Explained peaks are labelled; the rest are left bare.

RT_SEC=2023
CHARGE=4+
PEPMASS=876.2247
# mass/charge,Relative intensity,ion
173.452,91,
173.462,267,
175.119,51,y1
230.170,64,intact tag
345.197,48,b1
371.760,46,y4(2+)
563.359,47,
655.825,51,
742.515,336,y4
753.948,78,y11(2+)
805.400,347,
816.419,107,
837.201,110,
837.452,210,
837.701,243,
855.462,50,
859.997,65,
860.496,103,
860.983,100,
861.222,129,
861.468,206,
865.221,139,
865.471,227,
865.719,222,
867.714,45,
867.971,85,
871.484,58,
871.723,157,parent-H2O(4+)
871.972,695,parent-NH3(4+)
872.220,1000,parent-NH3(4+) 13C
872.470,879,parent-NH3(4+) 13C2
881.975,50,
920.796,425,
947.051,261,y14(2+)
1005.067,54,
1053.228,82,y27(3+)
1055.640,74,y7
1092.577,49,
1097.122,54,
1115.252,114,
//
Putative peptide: [+229.1629]-DGNASGTTLLEALDC[+57.0215]ILPPTRPTDK[+229.1629]PLR with a sodium ion in place of a proton (+21.982 Da); the site is not settled [0.40]
Precursor neutral mass: 3500.870 Da

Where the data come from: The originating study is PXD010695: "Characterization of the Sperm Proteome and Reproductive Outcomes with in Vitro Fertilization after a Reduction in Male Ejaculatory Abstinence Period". The sample was obtained from Homo sapiens. Conditions of this sample: material: sperm from semen; clinical group: normal. The enzyme used for digestion was trypsin. Spectra were recorded on Orbitrap Fusion using HCD fragmentation.